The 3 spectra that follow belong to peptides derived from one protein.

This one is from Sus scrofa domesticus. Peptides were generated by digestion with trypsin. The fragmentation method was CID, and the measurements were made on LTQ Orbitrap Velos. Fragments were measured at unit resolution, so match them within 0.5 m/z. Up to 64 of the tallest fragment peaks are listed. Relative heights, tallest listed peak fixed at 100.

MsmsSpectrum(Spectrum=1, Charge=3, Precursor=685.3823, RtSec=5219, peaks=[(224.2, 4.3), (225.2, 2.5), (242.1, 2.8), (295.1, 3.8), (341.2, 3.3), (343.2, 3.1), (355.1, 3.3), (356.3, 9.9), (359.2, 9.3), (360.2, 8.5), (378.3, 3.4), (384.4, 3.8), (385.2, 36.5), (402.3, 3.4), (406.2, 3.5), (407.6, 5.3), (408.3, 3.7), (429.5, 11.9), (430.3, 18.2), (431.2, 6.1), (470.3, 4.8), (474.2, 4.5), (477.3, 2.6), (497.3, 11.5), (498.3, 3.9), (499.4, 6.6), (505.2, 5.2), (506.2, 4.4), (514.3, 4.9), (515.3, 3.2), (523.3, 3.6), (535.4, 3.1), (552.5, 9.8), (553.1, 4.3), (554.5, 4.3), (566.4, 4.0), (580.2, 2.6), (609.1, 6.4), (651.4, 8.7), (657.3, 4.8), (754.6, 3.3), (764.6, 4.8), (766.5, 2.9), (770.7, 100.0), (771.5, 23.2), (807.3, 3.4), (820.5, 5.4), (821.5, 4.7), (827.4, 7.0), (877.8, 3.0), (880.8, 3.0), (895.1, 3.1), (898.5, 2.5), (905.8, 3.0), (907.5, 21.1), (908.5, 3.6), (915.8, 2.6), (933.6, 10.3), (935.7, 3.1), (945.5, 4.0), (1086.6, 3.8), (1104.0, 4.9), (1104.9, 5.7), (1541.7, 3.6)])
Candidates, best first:
- QIC[Carbamidomethyl]IPPELPELLKQFTK (prob. 0.99)
Assigned peaks:
b2-18 224.2
b3-18 384.4
b3-17 385.2
b3 402.3
b4-18 497.3
y4 523.3
y9(2+) 552.5
y10(2+) 609.1
y5 651.4
y6 764.6
b13(2+) 766.5
y13(2+) 770.7
b7-18 820.5
y14(2+) 827.4
y7 877.8
y15(2+) 907.5
b8-18 933.6

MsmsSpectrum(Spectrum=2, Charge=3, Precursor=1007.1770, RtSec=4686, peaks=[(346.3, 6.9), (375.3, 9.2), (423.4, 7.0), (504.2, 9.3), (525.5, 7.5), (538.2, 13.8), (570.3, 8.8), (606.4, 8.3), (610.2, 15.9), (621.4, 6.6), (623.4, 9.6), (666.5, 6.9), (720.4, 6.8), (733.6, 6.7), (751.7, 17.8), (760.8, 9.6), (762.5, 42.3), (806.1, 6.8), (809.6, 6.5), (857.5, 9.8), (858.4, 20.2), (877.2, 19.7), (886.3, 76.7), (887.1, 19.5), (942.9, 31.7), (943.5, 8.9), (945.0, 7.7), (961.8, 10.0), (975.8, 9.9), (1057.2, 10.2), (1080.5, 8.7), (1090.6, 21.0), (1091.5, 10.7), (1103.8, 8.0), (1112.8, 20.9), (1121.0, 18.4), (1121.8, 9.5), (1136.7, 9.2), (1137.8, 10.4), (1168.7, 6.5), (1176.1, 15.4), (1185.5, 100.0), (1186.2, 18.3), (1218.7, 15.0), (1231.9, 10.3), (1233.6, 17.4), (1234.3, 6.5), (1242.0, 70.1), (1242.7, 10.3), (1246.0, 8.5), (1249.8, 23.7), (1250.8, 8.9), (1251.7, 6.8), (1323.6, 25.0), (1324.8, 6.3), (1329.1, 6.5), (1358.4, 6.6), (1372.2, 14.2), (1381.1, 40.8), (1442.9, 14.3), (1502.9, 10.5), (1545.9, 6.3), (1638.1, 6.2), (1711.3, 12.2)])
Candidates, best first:
- M[Oxidation]LNYIEQEVIGPDGLIKVNDFTQNPR (prob. 0.99)
Assigned peaks:
b3 375.3
y10(2+) 610.2
y11(2+) 666.5
y13(2+) 751.7
y6 762.5
y15(2+) 857.5
y16(2+) 886.3
y17(2+) 942.9
y9 1090.6
y9 iso1 1091.5
y20(2+) or b20-18(2+) 1121.0
b9 1136.7
y21(2+) 1185.5
y10 1218.7
y22(2+) 1242.0
b10 1249.8
b10 iso1 1250.8
y23(2+) 1323.6

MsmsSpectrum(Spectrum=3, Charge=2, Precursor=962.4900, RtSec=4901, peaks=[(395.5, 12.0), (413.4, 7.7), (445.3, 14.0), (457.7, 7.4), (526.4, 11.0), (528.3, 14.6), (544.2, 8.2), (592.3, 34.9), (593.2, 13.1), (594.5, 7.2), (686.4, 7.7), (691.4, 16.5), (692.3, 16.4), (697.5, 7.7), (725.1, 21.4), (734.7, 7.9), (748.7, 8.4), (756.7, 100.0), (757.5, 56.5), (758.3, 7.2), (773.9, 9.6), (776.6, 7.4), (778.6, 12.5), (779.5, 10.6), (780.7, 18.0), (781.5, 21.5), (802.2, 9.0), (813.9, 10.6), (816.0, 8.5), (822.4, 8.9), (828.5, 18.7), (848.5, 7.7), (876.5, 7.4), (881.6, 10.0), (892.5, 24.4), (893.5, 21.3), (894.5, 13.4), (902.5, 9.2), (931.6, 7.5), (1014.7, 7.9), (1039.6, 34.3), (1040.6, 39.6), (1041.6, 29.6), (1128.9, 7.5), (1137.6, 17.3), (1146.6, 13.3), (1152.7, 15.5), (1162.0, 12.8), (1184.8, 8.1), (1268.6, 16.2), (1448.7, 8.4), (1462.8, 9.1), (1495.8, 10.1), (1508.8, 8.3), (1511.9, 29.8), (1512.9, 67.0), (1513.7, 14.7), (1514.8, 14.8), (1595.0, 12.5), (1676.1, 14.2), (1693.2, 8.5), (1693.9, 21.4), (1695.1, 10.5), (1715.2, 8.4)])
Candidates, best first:
- VLSLPM[Oxidation]DLFNSVM[Oxidation]NVGR (prob. 0.99)
Assigned peaks:
b4 413.4
y4 445.3
y5 592.3
y5 iso1 593.2
y6 691.4
y13(2+) 756.7
y7 778.6
y8 892.5
b9-18 1014.7
y9 1039.6
b10 1146.6
y10 1152.7
b13-17 1462.8
y13 1511.9
y15-18 1693.9
y15-18 iso1 1695.1

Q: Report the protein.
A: Rhophilin associated tail protein 1 (ROPN1, I3LT05).

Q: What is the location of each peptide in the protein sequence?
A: QICIPPELPELLKQFTK (7-23), VLSLPMDLFNSVMNVGR (96-112), MLNYIEQEVIGPDGLIKVNDFTQNPR (183-208).

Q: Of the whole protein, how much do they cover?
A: Coverage = 60/212 residues = 28%.